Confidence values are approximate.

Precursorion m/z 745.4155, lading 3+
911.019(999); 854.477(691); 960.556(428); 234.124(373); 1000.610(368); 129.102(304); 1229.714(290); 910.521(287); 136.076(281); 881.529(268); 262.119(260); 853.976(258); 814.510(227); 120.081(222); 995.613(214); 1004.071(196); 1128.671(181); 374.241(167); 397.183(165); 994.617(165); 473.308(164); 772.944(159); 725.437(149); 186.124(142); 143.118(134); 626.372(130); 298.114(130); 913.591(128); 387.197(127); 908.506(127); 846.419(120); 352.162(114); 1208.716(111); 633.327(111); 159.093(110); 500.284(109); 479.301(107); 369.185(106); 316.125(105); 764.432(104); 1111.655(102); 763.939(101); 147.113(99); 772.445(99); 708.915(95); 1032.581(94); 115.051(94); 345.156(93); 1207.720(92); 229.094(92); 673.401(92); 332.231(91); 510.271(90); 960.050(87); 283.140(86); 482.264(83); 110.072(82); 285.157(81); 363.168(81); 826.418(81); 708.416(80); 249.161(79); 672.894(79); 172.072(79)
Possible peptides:
- GGGGSVLYQAHNVLGVVFFGKK, probability 0.90
Monoisotopic mass: 2233.2008 Da
Intensity explained: 38%
Stretches of unproven order: N12-V13, G15-V16, G20-K21
Marked peaks: 110.072 immonium H, 115.051 b2, 120.081 immonium F, 129.102 y1-H2O, 136.076 immonium Y, 147.113 y1, 172.072 b3, 229.094 b4, 298.114 b5-H2O, 316.125 b5, 332.231 y3, 397.183 b6-H2O, 479.301 y4, 510.271 b7-H2O, 626.372 y5, 672.894 y12²⁺, 673.401 y12²⁺+i, 708.416 y13²⁺, 708.915 y13²⁺+i, 725.437 y6, 763.939 y14-NH3²⁺, 772.445 y14²⁺, 772.944 y14²⁺+i, 853.976 y15²⁺, 881.529 y8, 910.521 y16²⁺, 960.050 y17²⁺, 994.617 y9, 1207.720 y11, 1208.716 y11+i
Apparently also in the isolation window: NFTQSVDLIVNLK [z=2] - 262.119 b2, 363.168 b3, 374.241 y3, 473.308 y4, 814.510 y7, 1000.610 y9, 1128.671 y10, 1229.714 y11

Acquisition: The study's record names Nitratidesulfovibrio vulgaris str. Hildenborough and Methanococcus maripaludis S2. The sample: treatment: monoculture; material: whole cells; medium: CCMA medium, anaerobic, 37 °C; time: stationary phase. Protein digestion was performed with trypsin. Note that the data were acquired on Orbitrap Exploris 480 with HCD fragmentation.